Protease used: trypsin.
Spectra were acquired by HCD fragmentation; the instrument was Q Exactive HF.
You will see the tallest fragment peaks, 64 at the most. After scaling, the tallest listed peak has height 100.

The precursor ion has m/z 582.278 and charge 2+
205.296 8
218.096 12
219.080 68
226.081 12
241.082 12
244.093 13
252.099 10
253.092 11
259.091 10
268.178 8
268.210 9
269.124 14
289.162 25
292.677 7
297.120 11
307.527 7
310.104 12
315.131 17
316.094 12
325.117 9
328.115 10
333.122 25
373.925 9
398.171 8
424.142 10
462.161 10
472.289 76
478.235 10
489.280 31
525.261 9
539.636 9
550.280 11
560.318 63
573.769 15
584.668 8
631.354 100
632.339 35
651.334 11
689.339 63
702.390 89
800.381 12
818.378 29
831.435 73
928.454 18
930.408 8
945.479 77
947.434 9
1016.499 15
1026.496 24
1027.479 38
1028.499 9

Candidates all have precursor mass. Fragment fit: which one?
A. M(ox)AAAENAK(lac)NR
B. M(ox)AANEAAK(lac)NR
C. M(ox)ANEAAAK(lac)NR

Option C, M(ox)ANEAAAK(lac)NR. Ion types: b and y; matched: 6 for A, 7 for B and 11 for C.

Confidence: 90%
Annotation: b2 = 219.080, int NE-H2O = 226.081, int NE = 244.093, b3-CH4SO = 269.124, y2 = 289.162, int ANE-H2O = 297.120, int ANE = 315.131, b3-NH3 = 316.094, b3 = 333.122, b4-CH4SO = 398.171, b4 = 462.161, y3 = 489.280, parent-CH4SO²⁺ = 550.280, y4 = 560.318, parent-NH3²⁺ = 573.769, y5 = 631.354, y6 = 702.390, y7 = 831.435, y8-NH3 = 928.454, y8 = 945.479, y9 = 1016.499